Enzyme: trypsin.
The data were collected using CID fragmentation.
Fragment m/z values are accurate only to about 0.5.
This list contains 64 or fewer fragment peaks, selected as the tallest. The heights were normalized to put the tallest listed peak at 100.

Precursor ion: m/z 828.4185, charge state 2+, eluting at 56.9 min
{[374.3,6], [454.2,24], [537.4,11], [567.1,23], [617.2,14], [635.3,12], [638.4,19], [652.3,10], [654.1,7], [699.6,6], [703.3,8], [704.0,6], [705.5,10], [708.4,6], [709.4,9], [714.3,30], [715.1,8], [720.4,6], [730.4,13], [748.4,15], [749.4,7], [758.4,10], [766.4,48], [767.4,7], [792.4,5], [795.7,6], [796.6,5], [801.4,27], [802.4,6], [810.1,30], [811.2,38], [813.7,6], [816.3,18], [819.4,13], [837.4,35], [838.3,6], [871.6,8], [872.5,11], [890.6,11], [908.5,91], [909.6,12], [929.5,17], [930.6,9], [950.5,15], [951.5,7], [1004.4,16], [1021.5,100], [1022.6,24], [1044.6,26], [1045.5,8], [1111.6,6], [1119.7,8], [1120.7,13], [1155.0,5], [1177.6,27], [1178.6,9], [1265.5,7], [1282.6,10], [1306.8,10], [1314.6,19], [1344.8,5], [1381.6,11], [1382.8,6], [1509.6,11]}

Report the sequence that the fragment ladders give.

In neutral form, the 2+ precursor at m/z 828.4185 has a mass of 1654.822 Da.

y ladder from the C-terminus, baseline water + proton = 19.018:
y ion 374.3: +355.3 = unidentified residues
y ion 537.4: +163.1 = Y
y ion 652.3: +114.9 = D
y ion 766.4: +114.1 = N
y ion 837.4: +71.0 = A
y ion 908.5: +71.1 = A
y ion 1021.5: +113.0 = L/I
y ion 1120.7: +99.2 = V
y ion 1177.6: +56.9 = G
y ion 1306.8: +129.2 = E
From the final y ion to the whole peptide (MH+): 349.0 = tentatively W + Y, order unknown

b ladder from the N-terminus, baseline proton = 1.007:
b ion 635.3: +634.3 = unidentified residues
b ion 748.4: +113.1 = L/I
b ion 890.6: +142.2 = tentatively A + A
b ion 1282.6: +392.0 = unidentified residues
b ion 1381.6: +99.0 = V
b ion 1509.6: +128.0 = K/Q
Step from the final b ion to the whole peptide (MH+ - H2O): 128.2 = K/Q

Partial sequence: {349.0}EGVLAANDYV(K/Q)(K/Q). L is written for L/I.

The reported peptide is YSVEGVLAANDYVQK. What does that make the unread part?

The gap of 349.0 is YSV, calculated 349.164.
Whole peptide: calculated 1654.820 Da, measured 1654.822.

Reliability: very strong, 99%
Assigned peaks: 374.3 y3 | 537.4 y4 | 635.3 b6 | 652.3 y5 | 654.1 y12^2 | 703.3 y13^2 | 720.4 a7 | 730.4 b7-H2O | 748.4 b7 | 766.4 y6 | 767.4 y6 isotope | 801.4 b8-H2O | 802.4 b8-H2O isotope | 837.4 y7 | 838.3 y7 isotope | 872.5 b9-H2O | 890.6 b9 | 908.5 y8 | 909.6 y8 isotope | 1021.5 y9 | 1022.6 y9 isotope | 1120.7 y10 | 1177.6 y11 | 1178.6 y11 isotope | 1265.5 b12-NH3 | 1282.6 b12 | 1306.8 y12 | 1381.6 b13 | 1382.8 b13 isotope | 1509.6 b14